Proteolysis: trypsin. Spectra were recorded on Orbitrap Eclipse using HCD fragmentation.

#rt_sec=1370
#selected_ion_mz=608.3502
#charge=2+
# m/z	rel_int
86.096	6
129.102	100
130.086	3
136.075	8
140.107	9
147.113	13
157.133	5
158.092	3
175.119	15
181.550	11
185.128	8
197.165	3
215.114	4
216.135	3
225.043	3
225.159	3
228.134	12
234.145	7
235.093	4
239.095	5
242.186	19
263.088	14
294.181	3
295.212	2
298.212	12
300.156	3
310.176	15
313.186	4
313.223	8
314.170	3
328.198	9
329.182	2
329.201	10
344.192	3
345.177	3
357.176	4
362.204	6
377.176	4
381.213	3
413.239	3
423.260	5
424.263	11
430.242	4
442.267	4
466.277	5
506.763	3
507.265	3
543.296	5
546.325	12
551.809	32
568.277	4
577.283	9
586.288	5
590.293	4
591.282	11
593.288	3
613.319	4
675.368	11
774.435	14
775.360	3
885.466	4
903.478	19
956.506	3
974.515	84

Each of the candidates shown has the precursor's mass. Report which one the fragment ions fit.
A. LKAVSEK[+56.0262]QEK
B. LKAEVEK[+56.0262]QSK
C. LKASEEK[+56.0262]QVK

B
How many b and y ions match? 6 for A, 12 for B and 6 for C.

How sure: fairly high
What each peak is:
- y1, 147.113
- y2, 234.145
- y3, 362.204
- y4, 546.325
- y5, 675.368
- y6, 774.435
- y7, 903.478
- y8, 974.515
- y9++, 551.809
- b2, 242.186
- b3, 313.223
- b4, 442.267
- y1-H2O, 129.102
- y1-NH3, 130.086
- y2-H2O, 216.135
- y3-H2O, 344.192
- y3-NH3, 345.177
- y5-H2O++, 329.182
- y7-H2O, 885.466
- y8-H2O, 956.506
- y9-NH3++, 543.296
- b2-NH3, 225.159
- b3-H2O, 295.212
- int(AEV), 300.156
- int(K[+56.0262]Q), 313.186
- int(EK[+56.0262]), 314.170
- int(VEK[+56.0262]), 413.239
- imm. L/I, 86.096